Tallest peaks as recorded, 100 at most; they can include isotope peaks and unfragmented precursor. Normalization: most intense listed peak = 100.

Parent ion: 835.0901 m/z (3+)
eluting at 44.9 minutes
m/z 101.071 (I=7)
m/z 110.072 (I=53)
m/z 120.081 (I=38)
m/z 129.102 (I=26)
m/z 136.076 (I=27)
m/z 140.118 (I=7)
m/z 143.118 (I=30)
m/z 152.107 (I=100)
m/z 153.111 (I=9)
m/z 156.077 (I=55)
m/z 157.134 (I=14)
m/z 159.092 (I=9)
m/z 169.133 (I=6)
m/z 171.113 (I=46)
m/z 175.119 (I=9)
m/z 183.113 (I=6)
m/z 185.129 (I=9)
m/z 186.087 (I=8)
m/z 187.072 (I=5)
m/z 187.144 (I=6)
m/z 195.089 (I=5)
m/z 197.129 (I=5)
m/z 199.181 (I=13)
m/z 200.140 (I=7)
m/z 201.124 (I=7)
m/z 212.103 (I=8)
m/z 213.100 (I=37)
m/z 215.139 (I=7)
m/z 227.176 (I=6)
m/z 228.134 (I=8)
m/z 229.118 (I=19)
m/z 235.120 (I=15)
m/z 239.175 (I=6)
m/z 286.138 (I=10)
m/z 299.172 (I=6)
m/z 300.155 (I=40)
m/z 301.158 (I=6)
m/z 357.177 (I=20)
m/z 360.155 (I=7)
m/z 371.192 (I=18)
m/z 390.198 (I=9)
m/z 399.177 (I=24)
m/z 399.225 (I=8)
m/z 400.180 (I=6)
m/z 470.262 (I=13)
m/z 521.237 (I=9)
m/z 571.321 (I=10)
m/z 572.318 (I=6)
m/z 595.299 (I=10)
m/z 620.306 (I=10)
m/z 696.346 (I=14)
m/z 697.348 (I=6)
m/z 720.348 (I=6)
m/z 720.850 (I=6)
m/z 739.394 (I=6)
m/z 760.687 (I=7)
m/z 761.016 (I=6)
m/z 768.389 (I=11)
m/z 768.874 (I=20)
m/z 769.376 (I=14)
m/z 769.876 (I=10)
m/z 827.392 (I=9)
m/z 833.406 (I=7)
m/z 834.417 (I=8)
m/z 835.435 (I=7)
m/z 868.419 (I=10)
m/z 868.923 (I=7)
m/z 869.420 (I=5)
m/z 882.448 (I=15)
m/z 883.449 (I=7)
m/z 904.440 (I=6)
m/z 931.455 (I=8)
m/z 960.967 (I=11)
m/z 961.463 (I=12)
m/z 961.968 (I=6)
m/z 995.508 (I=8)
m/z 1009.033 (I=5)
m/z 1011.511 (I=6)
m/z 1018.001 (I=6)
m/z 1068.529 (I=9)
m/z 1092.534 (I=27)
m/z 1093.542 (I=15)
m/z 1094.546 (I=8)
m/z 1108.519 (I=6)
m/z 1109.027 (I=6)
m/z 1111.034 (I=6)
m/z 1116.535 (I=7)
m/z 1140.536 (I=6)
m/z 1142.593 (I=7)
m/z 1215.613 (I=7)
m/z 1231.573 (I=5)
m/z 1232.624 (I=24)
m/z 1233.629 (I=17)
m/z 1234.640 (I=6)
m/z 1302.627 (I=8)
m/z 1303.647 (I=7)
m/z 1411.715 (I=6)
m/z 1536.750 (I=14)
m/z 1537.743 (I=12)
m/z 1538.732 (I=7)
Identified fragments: y1 = 156.077; y2 = 213.100; y3 = 399.177; y4 = 595.299; y5 = 696.346; y7 = 882.448; y9 = 1142.593; y10 = 1302.627; y11^2 = 720.348; y12 = 1536.750; y12^2 = 768.874; y15^2 = 868.419; y17^2 = 960.967; b2 = 171.113; b4 = 399.225; b5 = 470.262; y2-H2O = 195.089; a2 = 143.118; internal-AIN = 299.172; internal-AID = 300.155; internal-AIDA = 371.192; immonium H = 110.072; immonium F = 120.081; immonium W = 159.092; internal-AID+i = 301.158; y3+i = 400.180; y5+i = 697.348; y11^2+i = 720.850; y12^2+i = 769.376; y12^2+2i = 769.876; y15^2+i = 868.923; y15^2+2i = 869.420; y7+i = 883.449; y17^2+i = 961.463; y17^2+2i = 961.968; y12+i = 1537.743
Ranking:
- VAIDAINAAGAPHC(+57.02)FLSVTK(+68.03)WGH (probable)
Modifications: carbamidomethylation on C14 and crotonylation on K20
Elemental formula: C114H171N31O31S
Share of listed intensity explained: 46%
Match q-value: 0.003
Protein match: Phospho-2-dehydro-3-deoxyheptonate aldolase, Phe-sensitive (aroG, P0AB92)
Residues: 195-217
Cleavage: one end was not made by the enzyme
Residues whose order the peaks leave open: V1-A2, I3-D4, N7-A8, A9-A11, F15-L16, S17-V18

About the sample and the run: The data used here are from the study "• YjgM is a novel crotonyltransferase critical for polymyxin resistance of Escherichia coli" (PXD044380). The sample was sourced from Escherichia coli. Recorded for this sample: material: whole-cell protein; genotype: wild type; extract: crotonyl-lysine peptide enrichment. Protease: trypsin. Recorded with HCD fragmentation (instrument: Q Exactive).